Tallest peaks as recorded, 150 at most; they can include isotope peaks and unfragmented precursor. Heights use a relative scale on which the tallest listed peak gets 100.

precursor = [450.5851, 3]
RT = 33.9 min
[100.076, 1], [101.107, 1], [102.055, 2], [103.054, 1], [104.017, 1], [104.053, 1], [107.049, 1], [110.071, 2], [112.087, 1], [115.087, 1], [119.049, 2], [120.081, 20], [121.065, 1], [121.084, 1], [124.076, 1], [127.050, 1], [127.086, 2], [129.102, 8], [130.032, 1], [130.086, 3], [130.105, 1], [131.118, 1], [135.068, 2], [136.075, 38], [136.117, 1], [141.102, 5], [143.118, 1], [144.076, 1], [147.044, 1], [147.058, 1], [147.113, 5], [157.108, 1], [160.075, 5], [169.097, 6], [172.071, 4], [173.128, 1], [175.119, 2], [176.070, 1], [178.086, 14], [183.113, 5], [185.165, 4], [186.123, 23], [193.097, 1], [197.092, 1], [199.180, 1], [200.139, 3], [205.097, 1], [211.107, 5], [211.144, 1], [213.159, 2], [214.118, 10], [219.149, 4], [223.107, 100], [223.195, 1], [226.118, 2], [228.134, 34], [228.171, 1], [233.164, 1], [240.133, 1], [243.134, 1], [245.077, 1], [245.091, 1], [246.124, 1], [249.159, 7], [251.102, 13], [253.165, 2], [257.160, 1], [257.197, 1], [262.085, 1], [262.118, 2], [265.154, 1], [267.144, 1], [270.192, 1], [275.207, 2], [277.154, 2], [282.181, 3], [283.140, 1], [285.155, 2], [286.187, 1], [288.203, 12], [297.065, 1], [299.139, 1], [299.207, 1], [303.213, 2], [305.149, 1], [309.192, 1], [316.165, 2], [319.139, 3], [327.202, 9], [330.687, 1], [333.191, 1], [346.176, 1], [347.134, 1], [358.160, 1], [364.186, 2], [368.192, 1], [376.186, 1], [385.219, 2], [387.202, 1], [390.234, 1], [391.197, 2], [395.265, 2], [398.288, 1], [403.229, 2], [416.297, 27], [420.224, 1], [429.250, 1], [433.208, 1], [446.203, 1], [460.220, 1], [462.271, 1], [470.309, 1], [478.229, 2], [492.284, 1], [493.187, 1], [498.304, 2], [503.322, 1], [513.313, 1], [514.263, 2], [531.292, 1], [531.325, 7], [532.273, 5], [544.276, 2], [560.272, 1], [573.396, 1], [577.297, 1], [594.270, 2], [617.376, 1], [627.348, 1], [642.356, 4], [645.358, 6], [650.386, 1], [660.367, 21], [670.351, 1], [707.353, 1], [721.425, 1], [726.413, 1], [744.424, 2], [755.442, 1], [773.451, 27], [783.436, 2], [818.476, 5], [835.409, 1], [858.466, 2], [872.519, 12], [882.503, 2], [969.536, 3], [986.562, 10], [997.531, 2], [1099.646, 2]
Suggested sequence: SYINVIEDLRK 99%
Molecular formula: C60H100N16O19; Precursor error: -1.2 ppm; Intensity explained: 68%; Bond coverage: 9 of 10
Peaks accounted for: 223.11: a2 | 136.08: imm(Y) | 228.13: int IN | 416.30: y3 | 773.45: y6 | 186.12: int NV-CO | 660.37: y5 | 251.10: b2 | 872.52: y7 | 986.56: y8 | 214.12: int NV | 327.20: int INV | 129.10: y1-H2O | 531.33: y4 | 249.16: int YI-CO | 147.11: y1 | 642.36: y5-H2O | 185.17: int VI-CO | 200.14: y3-NH3^2 | 130.09: y1-NH3 | 969.54: y8-NH3 | 277.15: int YI | 391.20: int YIN | 385.22: int DLR | 514.26: int EDLR | 303.21: y2 | 213.16: int VI | 1099.65: y9 | 364.19: b3 | 478.23: b4 | 102.06: imm(E) | 577.30: b5 | 270.19: int LR | 358.16: int IED | 243.13: int IE | 286.19: y2-NH3 | 346.18: b3-H2O | 112.09: imm(R-NH3) | 755.44: y6-H2O | 245.08: int ED | 560.27: b5-NH3 | 513.31: y4-H2O | 398.29: y3-H2O | 130.11: y1-H2O iso1 | 257.16: y4-H2O^2 | 330.69: y5^2 | 101.11: imm(K) | 460.22: b4-H2O

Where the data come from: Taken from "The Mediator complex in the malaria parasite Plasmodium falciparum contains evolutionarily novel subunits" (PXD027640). Sampled organism(s): Plasmodium falciparum 3D7. Sample details: strain: 3D7; genotype: PfMed31 HA-tagged; treatment: bait: PfMed31-HA. The protein sample was treated with trypsin for digestion. Acquisition was done on Q Exactive.